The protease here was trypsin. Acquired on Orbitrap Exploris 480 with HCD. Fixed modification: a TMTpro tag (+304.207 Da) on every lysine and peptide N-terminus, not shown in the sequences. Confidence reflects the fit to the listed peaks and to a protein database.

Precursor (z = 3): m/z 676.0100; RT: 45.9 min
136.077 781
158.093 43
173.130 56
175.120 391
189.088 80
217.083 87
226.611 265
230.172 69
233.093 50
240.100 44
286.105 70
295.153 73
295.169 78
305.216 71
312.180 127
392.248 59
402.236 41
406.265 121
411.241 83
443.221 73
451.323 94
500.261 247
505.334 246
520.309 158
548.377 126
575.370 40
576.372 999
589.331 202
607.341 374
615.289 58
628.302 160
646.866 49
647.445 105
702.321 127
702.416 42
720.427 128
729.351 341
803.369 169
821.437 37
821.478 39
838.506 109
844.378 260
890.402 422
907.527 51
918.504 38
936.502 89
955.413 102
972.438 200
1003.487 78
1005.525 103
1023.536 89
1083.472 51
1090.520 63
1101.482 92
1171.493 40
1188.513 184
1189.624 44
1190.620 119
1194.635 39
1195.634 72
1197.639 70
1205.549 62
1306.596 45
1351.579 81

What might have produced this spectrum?
TVAVYSEQDTGQMHR, 0.99

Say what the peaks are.
175.120 [y1]; 312.180 [y2]; 443.221 [y3]; 628.302 [y5]; 729.351 [y6]; 844.378 [y7]; 972.438 [y8]; 1101.482 [y9]; 1188.513 [y10]; 1351.579 [y11]; 406.265 [b1]; 505.334 [b2]; 576.372 [b3]; 838.506 [b5]; 158.093 [y1-NH3]; 295.153 [y2-NH3]; 955.413 [y8-NH3]; 1083.472 [y9-H2O]; 1171.493 [y10-NH3]; 907.527 [b6-H2O]; 548.377 [a3]; 189.088 [internal-SE-CO]; 217.083 [internal-SE]; 136.077 [imm Y]; 305.216 [cleaved tag]

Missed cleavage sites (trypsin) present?
No, none.